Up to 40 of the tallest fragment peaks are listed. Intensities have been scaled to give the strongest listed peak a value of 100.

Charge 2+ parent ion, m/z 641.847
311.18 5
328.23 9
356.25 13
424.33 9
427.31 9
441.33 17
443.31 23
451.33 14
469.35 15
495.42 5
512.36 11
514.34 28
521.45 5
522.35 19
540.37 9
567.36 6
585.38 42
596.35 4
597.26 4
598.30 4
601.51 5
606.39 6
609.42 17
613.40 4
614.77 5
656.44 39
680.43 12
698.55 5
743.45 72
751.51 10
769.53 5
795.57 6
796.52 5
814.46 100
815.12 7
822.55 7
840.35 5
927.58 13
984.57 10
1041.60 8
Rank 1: LGAGGLASAAAS[Dehydrated]AQR
Probability correct: 80%
Precursor neutral mass: 1281.679 Da
Marked peaks: a5 (328.23); b5 (356.25); a6 (441.33); y4 (443.31); b6-H2O (451.33); b6 (469.35); a7 or y12-H2O 2+ (512.36); y5 (514.34); y12 2+ (521.45); b7-H2O (522.35); b7 (540.37); y6-H2O (567.36); y6 (585.38); b8-H2O (609.42); y7 (656.44); b9-H2O (680.43); b9 (698.55); y8 (743.45); b10-H2O (751.51); b10 (769.53); y9 (814.46); b11-H2O (822.55); y10 (927.58); y11 (984.57); y12 (1041.60)

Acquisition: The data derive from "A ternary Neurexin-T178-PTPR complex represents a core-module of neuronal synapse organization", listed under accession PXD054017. The study's record names Mus musculus and Rattus norvegicus. Sample details: material: brain membrane fraction; treatment: affinity purification with anti-NRX1A; method: Orbitrap Elite, CID top10. The protein sample was treated with trypsin for digestion. Fragment tolerance: 0.5 m/z.